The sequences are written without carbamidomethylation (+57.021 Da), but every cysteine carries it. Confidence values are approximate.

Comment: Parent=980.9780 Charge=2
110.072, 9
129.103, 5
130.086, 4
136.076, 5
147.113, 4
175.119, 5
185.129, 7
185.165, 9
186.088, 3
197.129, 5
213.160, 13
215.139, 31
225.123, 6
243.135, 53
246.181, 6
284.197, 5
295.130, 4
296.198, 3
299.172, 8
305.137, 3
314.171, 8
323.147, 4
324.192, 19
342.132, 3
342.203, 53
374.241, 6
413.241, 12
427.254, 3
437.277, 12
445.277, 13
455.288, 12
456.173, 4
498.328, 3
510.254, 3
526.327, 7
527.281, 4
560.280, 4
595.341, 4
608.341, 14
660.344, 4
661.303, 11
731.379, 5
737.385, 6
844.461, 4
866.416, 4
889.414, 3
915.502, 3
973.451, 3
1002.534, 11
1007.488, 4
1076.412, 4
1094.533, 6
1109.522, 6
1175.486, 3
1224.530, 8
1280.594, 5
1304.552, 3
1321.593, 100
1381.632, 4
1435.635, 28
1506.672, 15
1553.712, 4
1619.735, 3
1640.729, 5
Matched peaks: 1321.593 -> y11 | 243.135 -> b2 | 342.203 -> b3 | 215.139 -> a2 | 1435.635 -> y12 | 324.192 -> b3-H2O | 1506.672 -> y13 | 608.341 -> y5 | 213.160 -> IV internal | 445.277 -> y4 | 455.288 -> b4 | 437.277 -> b4-H2O | 661.303 -> y11(2+) | 185.165 -> IV-CO internal | 1224.530 -> y10 | 299.172 -> LAN internal | 526.327 -> b5 | 185.129 -> LA internal | 246.181 -> y2 | 225.123 -> b2-H2O | 737.385 -> y6 | 1109.522 -> y9 | 374.241 -> y3 | 129.103 -> y1-H2O | 284.197 -> VLA internal | 136.076 -> imm Y | 147.113 -> y1 | 130.086 -> y1-NH3 | 456.173 -> NPDE internal | 498.328 -> a5 | 342.132 -> PDE internal | 186.088 -> AN internal
Sequence: EIVLANPDENEEYAQVK (near certain, 99%)
Chemical formula: C85H133N21O32
Calculated monoisotopic mass: 1959.9426 Da
Matched intensity: 76%
Bond coverage: 13 of 16
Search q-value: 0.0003
Protein's organism: Trypanosoma brucei

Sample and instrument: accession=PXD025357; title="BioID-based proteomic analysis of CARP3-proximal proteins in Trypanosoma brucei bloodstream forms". The specimen is from Trypanosoma brucei. Sample conditions: material: cells; time: bloodstream form. The protein sample was treated with trypsin for digestion. Measured on Q Exactive. Fragment m/z values are singly charged equivalents where a charge could be assigned, and as recorded otherwise.